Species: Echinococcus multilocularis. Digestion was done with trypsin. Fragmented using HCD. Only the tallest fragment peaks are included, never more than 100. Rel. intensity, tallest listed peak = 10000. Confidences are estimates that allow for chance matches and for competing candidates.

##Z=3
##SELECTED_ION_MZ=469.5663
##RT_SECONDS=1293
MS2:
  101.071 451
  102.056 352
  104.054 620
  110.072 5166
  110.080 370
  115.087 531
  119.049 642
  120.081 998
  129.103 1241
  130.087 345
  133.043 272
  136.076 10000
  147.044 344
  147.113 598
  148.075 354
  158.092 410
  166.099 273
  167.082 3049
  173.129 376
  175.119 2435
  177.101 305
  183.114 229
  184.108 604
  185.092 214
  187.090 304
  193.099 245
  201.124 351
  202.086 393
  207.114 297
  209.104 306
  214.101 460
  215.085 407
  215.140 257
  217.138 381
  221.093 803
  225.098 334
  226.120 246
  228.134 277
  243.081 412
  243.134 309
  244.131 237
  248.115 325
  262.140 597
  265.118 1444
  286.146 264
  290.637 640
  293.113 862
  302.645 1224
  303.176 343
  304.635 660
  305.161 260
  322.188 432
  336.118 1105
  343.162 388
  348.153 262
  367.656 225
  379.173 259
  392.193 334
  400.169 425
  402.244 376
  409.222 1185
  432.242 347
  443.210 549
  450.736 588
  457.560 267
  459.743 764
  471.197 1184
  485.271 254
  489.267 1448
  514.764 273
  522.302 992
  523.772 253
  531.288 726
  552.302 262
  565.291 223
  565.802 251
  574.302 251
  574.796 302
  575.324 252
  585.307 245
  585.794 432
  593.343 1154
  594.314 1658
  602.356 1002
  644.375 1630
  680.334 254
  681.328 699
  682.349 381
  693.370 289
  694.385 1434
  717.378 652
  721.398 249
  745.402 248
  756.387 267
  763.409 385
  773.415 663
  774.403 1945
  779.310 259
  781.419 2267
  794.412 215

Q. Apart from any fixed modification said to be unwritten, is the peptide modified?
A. Nope.

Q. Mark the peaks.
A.
y1	175.119
y2	322.188
y3	409.222
y4	522.302
y5	593.343
y6	694.385
y7	781.419
y8++	459.743
y10++	523.772
y11++	574.302
y1-NH3	158.092
y2-NH3	305.161
y3-NH3	392.193
y5-H2O	575.324
y7-H2O	763.409
y8-H2O++	450.736
y10-H2O++	514.764
y11-H2O++	565.291
b2-NH3	243.081
b4-H2O	400.169
b5-H2O	471.197
b6-H2O++	304.635
b7-H2O++	348.153
a1	101.071
imm. M	104.054
imm. H	110.072
imm. F	120.081

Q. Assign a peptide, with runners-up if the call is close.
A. QMTGAHSTALSFR
Assignment confidence: very high